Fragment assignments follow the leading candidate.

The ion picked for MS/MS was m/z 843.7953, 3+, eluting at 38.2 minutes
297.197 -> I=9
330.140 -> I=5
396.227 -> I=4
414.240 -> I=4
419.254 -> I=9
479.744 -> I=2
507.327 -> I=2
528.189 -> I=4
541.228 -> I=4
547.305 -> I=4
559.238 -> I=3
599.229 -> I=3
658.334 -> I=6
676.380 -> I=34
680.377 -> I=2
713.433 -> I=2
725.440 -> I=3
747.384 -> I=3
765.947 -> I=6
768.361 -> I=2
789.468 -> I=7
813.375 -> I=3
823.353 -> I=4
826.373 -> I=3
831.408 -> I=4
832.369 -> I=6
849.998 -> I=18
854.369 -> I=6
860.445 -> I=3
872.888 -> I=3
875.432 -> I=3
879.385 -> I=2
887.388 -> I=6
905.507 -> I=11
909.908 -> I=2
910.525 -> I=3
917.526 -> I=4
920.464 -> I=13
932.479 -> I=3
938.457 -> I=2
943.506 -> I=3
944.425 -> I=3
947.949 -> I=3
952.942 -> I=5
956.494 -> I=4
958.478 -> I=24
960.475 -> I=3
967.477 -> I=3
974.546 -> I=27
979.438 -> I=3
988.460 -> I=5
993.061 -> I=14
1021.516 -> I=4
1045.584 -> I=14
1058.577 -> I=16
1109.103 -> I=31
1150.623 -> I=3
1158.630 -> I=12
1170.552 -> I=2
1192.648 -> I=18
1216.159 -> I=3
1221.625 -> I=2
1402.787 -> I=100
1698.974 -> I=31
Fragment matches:
| m/z | ion |
|---|---|
| 396.227 | b4-18 |
| 414.240 | b4 |
| 676.380 | y6 |
| 765.947 | y14^2 |
| 789.468 | y7 |
| 831.408 | b8 |
| 849.998 | y16^2 |
| 905.507 | y17-17^2 |
| 917.526 | y8 |
| 974.546 | y9 |
| 993.061 | y19^2 |
| 1045.584 | y10 |
| 1058.577 | y20^2 |
| 1109.103 | y21^2 |
| 1158.630 | y22^2 |
| 1192.648 | y11 |
| 1402.787 | y13 |
| 1698.974 | y16 |
Peptide call: VNVTMSAQPAKPIFAGQLPFGLSR
Certainty: confident, 99%
Modified residues: none
Molecular formula: C115H185N31O31S
Bond coverage: 13 of 23
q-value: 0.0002
Source protein: Fe-S cluster assembly factor HCF101, chloroplastic (HCF101, Q6STH5)
Species: Arabidopsis thaliana
Neutral mass: 2528.364 Da
Stretches of unproven order: V1-N2, S6-Q8, P9-A10, P12-I13, P19-R24

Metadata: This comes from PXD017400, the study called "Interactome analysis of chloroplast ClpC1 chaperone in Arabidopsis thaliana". This sample is of Arabidopsis thaliana origin. The sample: material: rosette leaf, StrepTactin affinity eluate. Proteins were cut into peptides with trypsin. Instrument: Q Exactive.